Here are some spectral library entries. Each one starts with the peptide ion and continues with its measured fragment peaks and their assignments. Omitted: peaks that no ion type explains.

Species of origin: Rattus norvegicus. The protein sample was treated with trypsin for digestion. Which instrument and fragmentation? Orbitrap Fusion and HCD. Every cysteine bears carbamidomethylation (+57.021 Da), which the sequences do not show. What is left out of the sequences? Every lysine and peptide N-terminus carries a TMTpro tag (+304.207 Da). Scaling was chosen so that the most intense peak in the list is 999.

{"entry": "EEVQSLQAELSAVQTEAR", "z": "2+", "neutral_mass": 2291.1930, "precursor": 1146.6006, "peak_list": [[1503.777, 353, "y14 13C"], [1502.776, 201, "y14"], [1174.597, 264, "y11"], [1118.602, 188, "b7"], [1103.568, 232, "y10"], [990.546, 225, "b6"], [974.522, 279, "y9"], [877.458, 343, "b5"], [861.442, 225, "y8"], [859.449, 219, "b5-18"], [790.426, 305, "b4"], [662.368, 835, "b3"], [634.373, 167, "a3"], [604.306, 221, "y5"], [563.300, 999, "b2"], [535.304, 310, "a2"], [476.244, 197, "y4"], [434.257, 723, "b1"], [406.263, 184, "a1"], [305.214, 275, "tag ion"], [246.156, 511, "y2"], [175.119, 405, "y1"]]}
Certainty: firm

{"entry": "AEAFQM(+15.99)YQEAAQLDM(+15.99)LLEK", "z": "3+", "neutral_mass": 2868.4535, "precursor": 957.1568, "peak_list": [[1388.814, 371, "y10-64 13C"], [1387.811, 290, "y10-64"], [1161.561, 124, "b7"], [1117.679, 192, "y7-64"], [1097.560, 144, "b7-64"], [1004.594, 285, "y6-64"], [998.494, 312, "b6"], [934.495, 217, "b6-64"], [851.458, 587, "b5"], [823.463, 116, "a5"], [806.531, 229, "y4"], [723.400, 540, "b4"], [695.406, 175, "a4"], [693.447, 245, "y3"], [580.363, 841, "y2"], [576.331, 771, "b3"], [562.352, 159, "y2-18"], [505.294, 440, "b2"], [451.320, 999, "y1"], [421.172, 104, "internal YQE"], [376.252, 436, "b1"], [348.257, 261, "a1"], [305.215, 667, "tag ion"], [136.076, 394, "imm Y"], [120.081, 456, "imm F"]]}
Certainty: firm

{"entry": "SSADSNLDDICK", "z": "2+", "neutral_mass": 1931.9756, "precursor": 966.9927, "peak_list": [[1383.666, 97, "y9"], [1268.648, 165, "y8"], [1209.555, 649, "b9"], [1094.527, 278, "b8"], [1067.569, 91, "y6"], [979.501, 178, "b7"], [954.487, 217, "y5"], [951.503, 96, "a7"], [866.417, 472, "b6"], [848.409, 86, "b6-18"], [839.461, 499, "y4"], [752.375, 105, "b5"], [724.434, 652, "y3"], [665.343, 999, "b4"], [611.350, 904, "y2"], [550.315, 279, "b3"], [532.305, 94, "b3-18"], [522.322, 135, "a3"], [479.278, 242, "b2"], [451.320, 875, "y1"], [451.284, 190, "a2"], [392.246, 510, "b1"], [364.252, 225, "a1"], [344.146, 73, "internal LDD"], [305.214, 576, "tag ion"]]}
Certainty: firm

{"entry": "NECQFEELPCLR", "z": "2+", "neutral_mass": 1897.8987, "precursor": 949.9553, "peak_list": [[1355.626, 160, "b8 13C"], [1354.626, 154, "b8"], [1241.547, 185, "b7"], [1112.500, 188, "b6"], [1063.525, 225, "y8"], [983.457, 240, "b5"], [836.387, 448, "b4"], [787.413, 415, "y6"], [708.330, 240, "b3"], [680.335, 144, "a3"], [658.370, 946, "y5"], [548.300, 331, "b2"], [545.286, 861, "y4"], [528.260, 684, "y4-17"], [520.305, 137, "a2"], [419.257, 397, "b1"], [371.175, 190, "internal LPC"], [305.215, 553, "tag ion"], [288.203, 164, "y2"], [175.119, 999, "y1"]]}
Certainty: firm